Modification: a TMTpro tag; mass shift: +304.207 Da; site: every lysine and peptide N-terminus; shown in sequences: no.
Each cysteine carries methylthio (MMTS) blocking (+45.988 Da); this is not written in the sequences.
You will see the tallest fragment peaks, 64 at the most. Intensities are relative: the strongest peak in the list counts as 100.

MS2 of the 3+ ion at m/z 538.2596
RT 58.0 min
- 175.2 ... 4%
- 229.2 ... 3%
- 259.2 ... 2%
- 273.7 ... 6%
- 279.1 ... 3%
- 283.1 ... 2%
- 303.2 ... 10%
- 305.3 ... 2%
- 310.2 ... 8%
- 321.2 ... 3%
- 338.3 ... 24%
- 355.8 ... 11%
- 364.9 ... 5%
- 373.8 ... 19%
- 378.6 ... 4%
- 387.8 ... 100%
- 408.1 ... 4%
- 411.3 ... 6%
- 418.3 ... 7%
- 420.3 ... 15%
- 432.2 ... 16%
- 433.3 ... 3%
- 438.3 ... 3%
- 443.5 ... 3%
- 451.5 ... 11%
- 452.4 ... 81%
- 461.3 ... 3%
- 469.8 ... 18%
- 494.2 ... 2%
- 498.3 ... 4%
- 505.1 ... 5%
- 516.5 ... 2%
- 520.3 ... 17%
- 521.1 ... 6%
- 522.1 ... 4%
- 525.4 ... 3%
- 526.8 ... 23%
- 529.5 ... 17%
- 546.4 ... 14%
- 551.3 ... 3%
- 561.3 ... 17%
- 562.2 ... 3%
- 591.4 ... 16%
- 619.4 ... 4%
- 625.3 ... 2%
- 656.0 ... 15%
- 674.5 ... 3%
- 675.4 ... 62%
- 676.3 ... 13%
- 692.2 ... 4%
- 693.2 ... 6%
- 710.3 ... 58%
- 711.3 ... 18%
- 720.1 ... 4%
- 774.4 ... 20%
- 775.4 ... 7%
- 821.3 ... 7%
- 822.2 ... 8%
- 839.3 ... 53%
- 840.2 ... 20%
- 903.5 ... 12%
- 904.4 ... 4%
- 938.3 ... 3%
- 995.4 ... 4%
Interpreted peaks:
y1 175.2
y2 303.2
y3 432.2
y4 561.3
y5 710.3
y5++ 355.8
y6 839.3
y6++ 420.3
y7 938.3
y7++ 469.8
b1 418.3
b2 546.4
b3 675.4
b3++ 338.3
b4 774.4
b4++ 387.8
b5 903.5
b5++ 452.4
b6++ 526.8
b7++ 591.4
b8++ 656.0
y5-H2O 692.2
y6-H2O 821.3
y6-NH3 822.2
y3 M+1 433.3
y4 M+1 562.2
b3 M+1 676.3
y5 M+1 711.3
b4 M+1 775.4
y6 M+1 840.2
b5 M+1 904.4
Sequence: LQEVECEEQR
Probability: 0.99
Close rivals: -
PTMs: only the fixed ones | Calculated mass: 1611.7557 Da | Mass error: +0.8 ppm | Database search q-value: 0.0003 | Taxon: Homo sapiens | Neutral mass: 1611.757 Da | Order taken from the database: none

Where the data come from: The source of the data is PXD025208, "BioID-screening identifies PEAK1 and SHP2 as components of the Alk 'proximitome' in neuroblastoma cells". The sample was obtained from Homo sapiens. The digest was prepared with trypsin. These are CID spectra acquired on Orbitrap Fusion Lumos. Fragment m/z values are accurate only to about 0.5.